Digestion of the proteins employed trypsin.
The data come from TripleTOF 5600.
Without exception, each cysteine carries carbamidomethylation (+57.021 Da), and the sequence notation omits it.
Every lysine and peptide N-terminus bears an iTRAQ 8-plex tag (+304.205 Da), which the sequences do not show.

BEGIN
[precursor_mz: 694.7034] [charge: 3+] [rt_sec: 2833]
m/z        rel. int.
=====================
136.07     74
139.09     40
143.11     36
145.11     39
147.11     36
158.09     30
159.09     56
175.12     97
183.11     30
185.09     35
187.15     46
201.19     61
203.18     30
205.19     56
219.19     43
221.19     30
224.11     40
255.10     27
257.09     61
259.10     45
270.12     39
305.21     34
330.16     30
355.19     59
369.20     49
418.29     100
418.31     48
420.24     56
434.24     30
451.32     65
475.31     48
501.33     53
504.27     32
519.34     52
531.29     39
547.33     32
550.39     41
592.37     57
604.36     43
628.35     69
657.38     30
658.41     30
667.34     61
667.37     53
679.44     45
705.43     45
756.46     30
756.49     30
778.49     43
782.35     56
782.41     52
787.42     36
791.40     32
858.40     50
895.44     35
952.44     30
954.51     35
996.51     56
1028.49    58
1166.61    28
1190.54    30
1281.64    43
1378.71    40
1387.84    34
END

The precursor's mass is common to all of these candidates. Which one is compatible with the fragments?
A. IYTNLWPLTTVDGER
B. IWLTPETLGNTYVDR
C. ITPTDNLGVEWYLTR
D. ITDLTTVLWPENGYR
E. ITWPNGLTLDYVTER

Choice E (ITWPNGLTLDYVTER). Totals of matched b and y ions: 2 for A, 2 for B, 4 for C, 4 for D and 10 for E.

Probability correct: 99%
Ion assignments: imm. Y at 136.07, y1-NH3 at 158.09, imm. W at 159.09, y1 at 175.12, internal TLD at 330.16, b1 at 418.29, b2-H2O at 501.33, y4 at 504.27, b2 at 519.34, y5 at 667.34, b3 at 705.43, y13^2 at 782.41, y7 at 895.44, y8 at 996.51, y10 at 1166.61